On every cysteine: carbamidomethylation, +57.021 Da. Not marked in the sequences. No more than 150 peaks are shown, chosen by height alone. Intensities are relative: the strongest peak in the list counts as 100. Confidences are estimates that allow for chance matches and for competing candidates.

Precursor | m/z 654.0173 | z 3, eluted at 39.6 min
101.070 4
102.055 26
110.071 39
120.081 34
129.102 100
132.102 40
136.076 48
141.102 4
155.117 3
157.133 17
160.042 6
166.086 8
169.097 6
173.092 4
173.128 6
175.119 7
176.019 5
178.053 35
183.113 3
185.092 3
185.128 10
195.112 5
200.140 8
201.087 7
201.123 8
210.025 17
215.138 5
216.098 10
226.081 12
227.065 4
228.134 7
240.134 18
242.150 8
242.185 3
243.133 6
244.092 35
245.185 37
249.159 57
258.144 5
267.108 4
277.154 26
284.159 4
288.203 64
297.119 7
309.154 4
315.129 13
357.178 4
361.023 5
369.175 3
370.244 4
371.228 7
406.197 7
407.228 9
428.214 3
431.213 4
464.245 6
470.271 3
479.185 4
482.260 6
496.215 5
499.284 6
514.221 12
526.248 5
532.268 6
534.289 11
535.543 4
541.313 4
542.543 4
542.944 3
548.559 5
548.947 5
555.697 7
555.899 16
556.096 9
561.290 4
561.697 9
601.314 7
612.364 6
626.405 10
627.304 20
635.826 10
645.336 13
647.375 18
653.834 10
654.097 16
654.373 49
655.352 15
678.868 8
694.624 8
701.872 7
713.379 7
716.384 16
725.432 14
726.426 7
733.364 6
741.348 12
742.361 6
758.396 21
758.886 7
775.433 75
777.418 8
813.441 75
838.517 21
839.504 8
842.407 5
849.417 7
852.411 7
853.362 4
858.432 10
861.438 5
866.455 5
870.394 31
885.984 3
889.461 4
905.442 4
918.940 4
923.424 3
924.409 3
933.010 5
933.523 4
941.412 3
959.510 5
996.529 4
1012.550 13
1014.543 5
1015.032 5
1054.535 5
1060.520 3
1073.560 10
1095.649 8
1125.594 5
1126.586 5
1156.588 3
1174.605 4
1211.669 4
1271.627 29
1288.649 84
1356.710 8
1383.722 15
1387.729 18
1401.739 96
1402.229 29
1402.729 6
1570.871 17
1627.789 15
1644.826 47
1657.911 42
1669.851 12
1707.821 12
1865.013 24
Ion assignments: y1 = 132.102; y2 = 245.185; b2 = 277.154; b3 = 406.197; b4 = 534.289; b5 = 647.375; b6 = 775.433; b8 = 959.510; b10 = 1073.560; b11 = 1174.605; b12 = 1288.649; b13 = 1401.739; b14(2+) = 758.396; b15 = 1644.826; b16(2+) = 858.432; b11-H2O = 1156.588; b12-NH3 = 1271.627; b12-H2O(2+) = 635.826; b13-H2O = 1383.722; b15-NH3 = 1627.789; a2 = 249.159; int(GGT) = 216.098; int(NEA-H2O) = 297.119; int(NEA) = 315.129; int(INE) = 357.178; int(KIQ) = 370.244; int(IEK) = 371.228; int(INEA) = 428.214; int(EKIQ) = 499.284; Imm-Q = 101.070; Imm-E = 102.055; Imm-Y = 136.076
Proposed sequence: YIEKIQPSGGTNINEALL
Probability: 0.99
Modified residues: none; Chemical formula: C87H142N22O29; Share of listed intensity explained: 36%; Cleavages seen: 14 of 17; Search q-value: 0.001; From protein: Inter-alpha-trypsin inhibitor heavy chain H2 (ITIH2, P19823); Location: 376-393; Measured neutral mass: 1959.030 Da; Order not fixed by the main ion series: Y1-I2, P7-S8

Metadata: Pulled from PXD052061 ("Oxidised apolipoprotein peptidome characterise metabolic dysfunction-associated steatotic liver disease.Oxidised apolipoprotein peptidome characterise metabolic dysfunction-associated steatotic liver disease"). Taxonomy: Homo sapiens. The sample: material: serum. Digestion enzyme: none used. Instrument of acquisition: Q Exactive.